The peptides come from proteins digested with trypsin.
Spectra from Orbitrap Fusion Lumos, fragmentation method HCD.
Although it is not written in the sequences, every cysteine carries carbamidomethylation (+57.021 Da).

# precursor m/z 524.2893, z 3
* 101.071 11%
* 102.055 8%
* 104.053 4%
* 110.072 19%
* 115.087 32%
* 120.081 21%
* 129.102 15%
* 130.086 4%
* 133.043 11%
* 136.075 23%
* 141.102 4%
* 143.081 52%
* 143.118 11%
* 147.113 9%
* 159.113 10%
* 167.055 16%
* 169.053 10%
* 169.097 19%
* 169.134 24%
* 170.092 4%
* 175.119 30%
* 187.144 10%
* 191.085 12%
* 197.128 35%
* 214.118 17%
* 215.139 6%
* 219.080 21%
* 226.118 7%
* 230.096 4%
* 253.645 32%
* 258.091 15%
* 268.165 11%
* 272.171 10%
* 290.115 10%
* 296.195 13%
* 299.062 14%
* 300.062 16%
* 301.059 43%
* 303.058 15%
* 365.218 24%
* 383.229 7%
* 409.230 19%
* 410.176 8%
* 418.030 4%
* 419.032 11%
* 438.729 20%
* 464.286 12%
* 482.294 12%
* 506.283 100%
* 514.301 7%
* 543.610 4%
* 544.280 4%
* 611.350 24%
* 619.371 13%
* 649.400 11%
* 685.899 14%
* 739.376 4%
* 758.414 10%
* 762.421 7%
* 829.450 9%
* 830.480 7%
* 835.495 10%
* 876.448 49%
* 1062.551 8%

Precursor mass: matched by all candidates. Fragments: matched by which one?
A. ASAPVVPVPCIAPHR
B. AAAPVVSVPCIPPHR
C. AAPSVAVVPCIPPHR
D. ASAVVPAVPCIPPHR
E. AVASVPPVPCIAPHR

AAAPVVSVPCIPPHR, candidate B. How many b and y ions match? 2 for A, 10 for B, 8 for C, 7 for D and 2 for E.

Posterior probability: 99%
Fragment annotation:
175.119,y1
409.230,y3
506.283,y4
253.645,y4++
619.371,y5
876.448,y7
438.729,y7++
1062.551,y9
143.081,b2
214.118,b3
115.087,a2
268.165,internal-APV
296.195,internal-PVV
383.229,internal-PVVS
482.294,internal-PVVSV
110.072,imm(H)
133.043,imm(C(cam))